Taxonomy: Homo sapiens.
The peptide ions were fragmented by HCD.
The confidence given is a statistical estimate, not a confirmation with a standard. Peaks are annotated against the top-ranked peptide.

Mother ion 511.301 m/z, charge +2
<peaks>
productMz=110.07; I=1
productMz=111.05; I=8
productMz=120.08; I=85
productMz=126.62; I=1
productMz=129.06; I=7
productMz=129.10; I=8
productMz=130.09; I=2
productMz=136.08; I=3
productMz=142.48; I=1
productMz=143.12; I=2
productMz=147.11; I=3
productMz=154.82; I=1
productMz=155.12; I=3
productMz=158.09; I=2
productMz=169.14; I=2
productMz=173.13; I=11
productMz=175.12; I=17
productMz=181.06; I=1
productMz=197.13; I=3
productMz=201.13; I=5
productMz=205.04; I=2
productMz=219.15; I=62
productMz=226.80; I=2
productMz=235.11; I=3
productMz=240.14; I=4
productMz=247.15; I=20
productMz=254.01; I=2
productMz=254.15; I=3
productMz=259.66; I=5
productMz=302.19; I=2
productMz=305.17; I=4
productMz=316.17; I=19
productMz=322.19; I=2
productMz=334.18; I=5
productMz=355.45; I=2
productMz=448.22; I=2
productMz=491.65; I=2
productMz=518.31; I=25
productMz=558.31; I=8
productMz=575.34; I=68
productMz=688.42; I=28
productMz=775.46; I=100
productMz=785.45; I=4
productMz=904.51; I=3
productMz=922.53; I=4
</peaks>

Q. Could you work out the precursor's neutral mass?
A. From (m/z − 1.00728) × 2 we get 1020.587 Da.

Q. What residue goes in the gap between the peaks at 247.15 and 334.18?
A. The residue matching the gap of 87.03 is serine (S), residue mass 87.03.

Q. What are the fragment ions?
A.
ion	m/z
y1 +R	175.12
y2 +F	322.19
y4 +PV	518.31
y4²⁺	259.66
y5 +G	575.34
y6 +I	688.42
y7 +S	775.46
y8 +F	922.53
b2 +VF	247.15
b3 +S	334.18
y1-NH3	158.09
y2-NH3	305.17
y5-NH3	558.31
y8-H2O	904.51
b3-H2O	316.17
a2	219.15
internal-PV-CO	169.14
internal-SI-CO	173.13
internal-PV	197.13
internal-SI	201.13
internal-FS	235.11
internal-GPV	254.15
imm F	120.08

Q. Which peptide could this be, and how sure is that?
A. VFSIGPVFR (90%)

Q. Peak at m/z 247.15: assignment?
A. The peak at m/z 247.15 is the ion b2, which here means the first 2 residues (VF), charge 1+.

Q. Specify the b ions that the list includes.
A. b2 and b3.

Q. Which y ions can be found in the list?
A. y1, y2, y4, y5, y6, y7 and y8.

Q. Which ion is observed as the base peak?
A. mz=775.46; ion=y7; description=the last 7 residues (SIGPVFR), charge 1+